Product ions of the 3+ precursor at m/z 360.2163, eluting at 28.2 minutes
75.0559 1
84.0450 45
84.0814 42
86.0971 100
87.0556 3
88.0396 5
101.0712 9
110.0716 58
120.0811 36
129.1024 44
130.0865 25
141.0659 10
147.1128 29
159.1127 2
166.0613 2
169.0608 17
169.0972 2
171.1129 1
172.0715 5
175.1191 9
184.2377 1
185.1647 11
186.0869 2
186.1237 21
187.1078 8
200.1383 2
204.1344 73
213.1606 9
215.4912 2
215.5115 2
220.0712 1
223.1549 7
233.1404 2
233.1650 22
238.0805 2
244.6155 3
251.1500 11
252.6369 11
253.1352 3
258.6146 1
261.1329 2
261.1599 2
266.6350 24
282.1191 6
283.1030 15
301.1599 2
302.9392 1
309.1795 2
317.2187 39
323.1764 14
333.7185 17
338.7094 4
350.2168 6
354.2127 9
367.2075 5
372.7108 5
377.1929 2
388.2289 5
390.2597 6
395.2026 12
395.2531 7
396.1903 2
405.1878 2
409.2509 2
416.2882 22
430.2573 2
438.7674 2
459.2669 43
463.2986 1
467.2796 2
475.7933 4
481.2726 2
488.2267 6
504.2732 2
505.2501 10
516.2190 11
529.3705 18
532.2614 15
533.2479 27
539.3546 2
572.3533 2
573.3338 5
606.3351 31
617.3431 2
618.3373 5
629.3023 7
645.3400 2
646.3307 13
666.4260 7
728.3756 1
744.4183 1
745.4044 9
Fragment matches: 84.0450 = imm. Q-NH3; 84.0814 = imm. K-NH3; 86.0971 = imm. L/I; 87.0556 = imm. N; 101.0712 = a1; 110.0716 = imm. H; 129.1024 = y1-H2O; 130.0865 = y1-NH3; 147.1128 = y1; 159.1127 = y3^2+; 169.0608 = b2-NH3; 171.1129 = internal IG; 172.0715 = internal GN; 185.1647 = internal IV-CO; 186.0869 = b2; 186.1237 = y2-H2O; 187.1078 = y2-NH3; 204.1344 = y2; 213.1606 = internal IV; 223.1549 = internal LH-CO; 251.1500 = internal LH; 266.6350 = b5-H2O^2+; 282.1191 = b3-H2O; 283.1030 = b3-NH3; 317.2187 = y3; 323.1764 = b6-H2O^2+; 333.7185 = y6^2+; 350.2168 = internal HIV; 354.2127 = parent-H2O^3+; 372.7108 = b7-H2O^2+; 390.2597 = y7^2+; 395.2026 = b4-H2O; 396.1903 = b4-NH3; 416.2882 = y4; 438.7674 = y8-NH3^2+; 467.2796 = y9-NH3^2+; 475.7933 = y9^2+; 529.3705 = y5; 532.2614 = b5-H2O; 533.2479 = b5-NH3; 645.3400 = b6-H2O; 646.3307 = b6-NH3; 666.4260 = y6; 744.4183 = b7-H2O; 745.4044 = b7-NH3
Best candidate: QGNLHIVIGK
Chance of being right: 99%
Modified residues: none
Elemental formula: C48H83N15O13
Calculated monoisotopic mass: 1077.6295 Da
Precursor error: -2.2 ppm
Protein: Large ribosomal subunit protein uL1 (rplA, Q0RRT5)
Residues: 167-176
Observed mass: 1077.627 Da

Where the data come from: Sample source (organism): Frankia alni ACN14a. Sample details: strain: ACN14a. The protease used was trypsin. The mass spectrometer was Q Exactive.